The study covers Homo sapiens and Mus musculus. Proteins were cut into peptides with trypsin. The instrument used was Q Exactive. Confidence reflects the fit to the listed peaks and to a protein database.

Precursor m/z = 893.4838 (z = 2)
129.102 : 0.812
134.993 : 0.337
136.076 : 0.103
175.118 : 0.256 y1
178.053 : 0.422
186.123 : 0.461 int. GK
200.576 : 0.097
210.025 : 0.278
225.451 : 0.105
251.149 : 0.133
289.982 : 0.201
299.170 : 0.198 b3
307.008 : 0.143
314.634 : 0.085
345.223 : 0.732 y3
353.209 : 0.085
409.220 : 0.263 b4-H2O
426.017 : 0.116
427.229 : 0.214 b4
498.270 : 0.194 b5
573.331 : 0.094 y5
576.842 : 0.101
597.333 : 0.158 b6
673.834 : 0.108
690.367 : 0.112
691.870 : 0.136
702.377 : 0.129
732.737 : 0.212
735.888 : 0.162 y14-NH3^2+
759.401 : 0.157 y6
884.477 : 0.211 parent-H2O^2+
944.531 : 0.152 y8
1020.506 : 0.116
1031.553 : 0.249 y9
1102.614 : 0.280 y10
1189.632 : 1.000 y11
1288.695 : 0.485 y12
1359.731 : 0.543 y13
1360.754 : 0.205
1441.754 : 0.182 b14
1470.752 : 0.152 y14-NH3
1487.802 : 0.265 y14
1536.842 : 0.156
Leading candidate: [+42.0106]-AGKQAVSASGKWLDGIR, 0.85
PTMs: acetylation on the N-terminus
Molecular formula: C78H128N24O24
Mass error: -0.2 ppm
Intensity explained: 60%
Backbone bonds with an ion: 11 of 16
From protein: Cytochrome b-c1 complex subunit 7 (UQCRB, P14927)
Protein positions: 2-18
Species: Homo sapiens
Order taken from the database: A1-K3, G10-K11, L13-D14, G15-I16